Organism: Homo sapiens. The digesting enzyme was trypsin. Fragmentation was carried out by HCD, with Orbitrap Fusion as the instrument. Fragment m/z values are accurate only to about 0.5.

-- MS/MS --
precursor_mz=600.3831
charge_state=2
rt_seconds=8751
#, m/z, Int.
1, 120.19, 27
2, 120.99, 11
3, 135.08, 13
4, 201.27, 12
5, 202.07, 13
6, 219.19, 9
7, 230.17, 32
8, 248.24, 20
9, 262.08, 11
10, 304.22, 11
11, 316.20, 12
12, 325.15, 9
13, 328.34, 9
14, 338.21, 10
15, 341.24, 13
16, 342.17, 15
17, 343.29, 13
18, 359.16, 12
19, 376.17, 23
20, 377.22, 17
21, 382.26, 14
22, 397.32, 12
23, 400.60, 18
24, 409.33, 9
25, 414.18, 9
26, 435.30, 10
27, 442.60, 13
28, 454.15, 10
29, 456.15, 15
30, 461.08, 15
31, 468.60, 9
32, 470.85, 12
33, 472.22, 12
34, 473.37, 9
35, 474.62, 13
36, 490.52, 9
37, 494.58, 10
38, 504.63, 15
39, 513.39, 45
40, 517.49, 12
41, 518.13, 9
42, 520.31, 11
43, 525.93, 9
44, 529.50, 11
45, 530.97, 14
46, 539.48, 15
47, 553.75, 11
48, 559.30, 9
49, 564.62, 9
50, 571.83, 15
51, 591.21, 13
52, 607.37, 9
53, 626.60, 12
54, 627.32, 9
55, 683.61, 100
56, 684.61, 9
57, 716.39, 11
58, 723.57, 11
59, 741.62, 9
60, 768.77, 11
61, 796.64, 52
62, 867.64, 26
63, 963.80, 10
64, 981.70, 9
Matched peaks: 219.19 is y2, 316.20 is y3-NH3, 343.29 is b1, 382.26 is b2-H2O, 513.39 is b3, 517.49 is y5, 626.60 is b4, 683.61 is b5, 684.61 is b5 isotope, 796.64 is b6, 867.64 is b7, 981.70 is b8
Best candidate: [+229.1629]-LGLLGLANSL - secure, 99%
Mass error: +2.4 ppm; Intensity explained: 32%; Cleavages seen: 7 of 9; Protein: Peroxisomal multifunctional enzyme type 2 (HSD17B4, P51659); Protein's organism: Homo sapiens; Measured neutral mass: 1198.752 Da; Residues whose order the peaks leave open: G2-L3, S9-L10